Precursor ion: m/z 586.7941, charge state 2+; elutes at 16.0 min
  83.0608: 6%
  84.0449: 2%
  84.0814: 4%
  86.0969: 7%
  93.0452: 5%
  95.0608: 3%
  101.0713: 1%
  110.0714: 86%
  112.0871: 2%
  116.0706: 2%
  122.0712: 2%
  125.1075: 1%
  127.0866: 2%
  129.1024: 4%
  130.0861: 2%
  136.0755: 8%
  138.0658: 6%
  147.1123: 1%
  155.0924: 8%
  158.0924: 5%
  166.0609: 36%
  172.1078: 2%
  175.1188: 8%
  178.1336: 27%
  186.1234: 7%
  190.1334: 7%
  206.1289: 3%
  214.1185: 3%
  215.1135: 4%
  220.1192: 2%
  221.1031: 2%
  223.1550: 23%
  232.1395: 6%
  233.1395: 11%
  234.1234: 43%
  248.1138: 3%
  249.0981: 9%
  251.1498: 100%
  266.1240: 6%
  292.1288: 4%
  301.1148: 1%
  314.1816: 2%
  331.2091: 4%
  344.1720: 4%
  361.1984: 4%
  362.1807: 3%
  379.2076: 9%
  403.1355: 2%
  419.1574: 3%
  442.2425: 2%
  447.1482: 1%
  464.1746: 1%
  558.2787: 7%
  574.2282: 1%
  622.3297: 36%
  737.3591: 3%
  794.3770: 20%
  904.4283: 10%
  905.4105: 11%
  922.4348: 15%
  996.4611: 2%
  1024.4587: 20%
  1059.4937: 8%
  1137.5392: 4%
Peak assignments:
y1 +R: 175.1188
y2 +G: 232.1395
y3 +V: 331.2091
y5 +YQ: 622.3297
y6 +D: 737.3591
y7 +G: 794.3770
y8 +Q: 922.4348
y9 +H: 1059.4937
b2 +LH: 251.1498
b3 +Q: 379.2076
y1-NH3: 158.0924
y2-NH3: 215.1135
y3-NH3: 314.1816
y4-NH3: 442.2425
y8-H2O: 904.4283
y8-NH3: 905.4105
b2-H2O: 233.1395
b3-H2O: 361.1984
b3-NH3: 362.1807
a2: 223.1550
internal HQ: 266.1240
internal YQ: 292.1288
internal QGD: 301.1148
internal QGDY: 464.1746
immonium Q-NH3: 84.0449
immonium L/I: 86.0969
immonium Q: 101.0713
immonium H: 110.0714
immonium R-NH3: 112.0871
immonium Y: 136.0755
Interpretation: LHQGDYQVGR (prob. 99%)
Elemental formula: C50H77N17O16
Calculated monoisotopic mass: 1171.5734 Da
Mass error: +0.2 ppm
Share of listed intensity explained: 63%
Bond coverage: 8 of 9
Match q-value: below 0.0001
Protein's organism: Priestia megaterium
Measured neutral mass: 1171.574 Da
Order not shown by the fragments: Y6-Q7

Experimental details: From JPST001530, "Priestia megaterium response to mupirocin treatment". Origin (species): Priestia megaterium NBRC 15308 = ATCC 14581. Experimental condition: strain: NBRC 15308 (ATCC 14581). Digestion: trypsin. What were the spectra measured on? Q Exactive.